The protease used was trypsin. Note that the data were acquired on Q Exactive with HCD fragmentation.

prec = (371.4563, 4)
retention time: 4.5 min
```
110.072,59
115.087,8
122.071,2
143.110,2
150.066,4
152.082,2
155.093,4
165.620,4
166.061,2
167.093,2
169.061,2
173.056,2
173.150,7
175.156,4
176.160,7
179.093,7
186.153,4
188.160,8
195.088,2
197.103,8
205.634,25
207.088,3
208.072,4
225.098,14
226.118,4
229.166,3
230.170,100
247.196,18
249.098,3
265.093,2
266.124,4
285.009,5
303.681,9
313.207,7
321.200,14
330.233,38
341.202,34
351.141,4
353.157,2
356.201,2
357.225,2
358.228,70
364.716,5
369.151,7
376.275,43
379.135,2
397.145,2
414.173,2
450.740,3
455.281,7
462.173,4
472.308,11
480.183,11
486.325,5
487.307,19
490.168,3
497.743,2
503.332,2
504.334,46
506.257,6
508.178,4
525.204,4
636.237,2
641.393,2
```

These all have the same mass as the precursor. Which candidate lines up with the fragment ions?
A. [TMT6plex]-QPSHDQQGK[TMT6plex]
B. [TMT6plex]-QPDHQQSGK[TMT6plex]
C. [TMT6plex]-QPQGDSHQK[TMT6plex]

The answer is [TMT6plex]-QPQGDSHQK[TMT6plex], option C. The b and y ions that match come to 3 for A, 3 for B and 8 for C.

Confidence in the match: confident
Annotation: 110.072 immonium H; 173.056 int(GD); 197.103 int(SH-CO); 207.088 int(SH-H2O); 225.098 int(SH); 226.118 int(PQ); 230.170 intact tag; 266.124 int(HQ); 321.200 y3²⁺; 330.233 a1; 353.157 int(SHQ); 356.201 y4-NH3²⁺; 358.228 b1; 364.716 y4²⁺; 376.275 y1; 397.145 int(GDSH); 450.740 y6²⁺; 455.281 b2; 486.325 y2-H2O; 487.307 y2-NH3; 504.334 y2; 506.257 y7-NH3²⁺; 641.393 y3